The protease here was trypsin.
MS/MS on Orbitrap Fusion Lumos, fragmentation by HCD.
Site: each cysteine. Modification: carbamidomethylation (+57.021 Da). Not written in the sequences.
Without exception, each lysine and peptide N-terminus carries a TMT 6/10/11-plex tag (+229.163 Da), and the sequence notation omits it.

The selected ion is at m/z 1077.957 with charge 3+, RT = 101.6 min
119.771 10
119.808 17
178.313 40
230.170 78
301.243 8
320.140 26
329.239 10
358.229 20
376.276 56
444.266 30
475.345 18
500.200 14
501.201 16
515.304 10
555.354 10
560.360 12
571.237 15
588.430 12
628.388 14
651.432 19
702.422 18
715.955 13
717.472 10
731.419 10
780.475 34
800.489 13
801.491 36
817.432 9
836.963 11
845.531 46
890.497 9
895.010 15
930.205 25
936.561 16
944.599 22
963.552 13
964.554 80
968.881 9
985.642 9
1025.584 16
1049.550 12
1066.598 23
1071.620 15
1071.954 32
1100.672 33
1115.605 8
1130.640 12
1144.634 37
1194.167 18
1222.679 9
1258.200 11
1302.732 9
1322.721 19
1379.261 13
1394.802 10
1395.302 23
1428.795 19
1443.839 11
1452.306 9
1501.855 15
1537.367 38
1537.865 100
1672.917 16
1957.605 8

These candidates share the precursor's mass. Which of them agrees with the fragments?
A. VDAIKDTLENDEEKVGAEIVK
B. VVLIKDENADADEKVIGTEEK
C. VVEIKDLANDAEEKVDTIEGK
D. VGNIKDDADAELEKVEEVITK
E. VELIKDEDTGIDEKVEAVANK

A

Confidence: secure
Identified fragments: whole tag at 230.17, a1 at 301.24, b1 at 329.24, y1 at 376.28, b2 at 444.27, y2 at 475.35, b3 at 515.30, y3 at 588.43, b4 at 628.39, y8(2+) at 651.43, y9(2+) at 715.96, y4 at 717.47, y10(2+) at 780.48, b11(2+) at 836.96, y6 at 845.53, y12(2+) at 895.01, y19(3+) at 930.21, y7 at 944.60, b5 at 985.64, y15(2+) at 1066.60, precursor-H2O(3+) at 1071.95, b6 at 1100.67, y16-NH3(2+) at 1115.61, b14(2+) at 1144.63, b15(2+) at 1194.17, b16(2+) at 1222.68, b17(2+) at 1258.20, y17(2+) at 1302.73, b18(2+) at 1322.72, b19(2+) at 1379.26, y19(2+) at 1394.80, y19(2+) isotope at 1395.30, b20(2+) at 1428.80, b9 at 1443.84, y20(2+) at 1452.31, b11 at 1672.92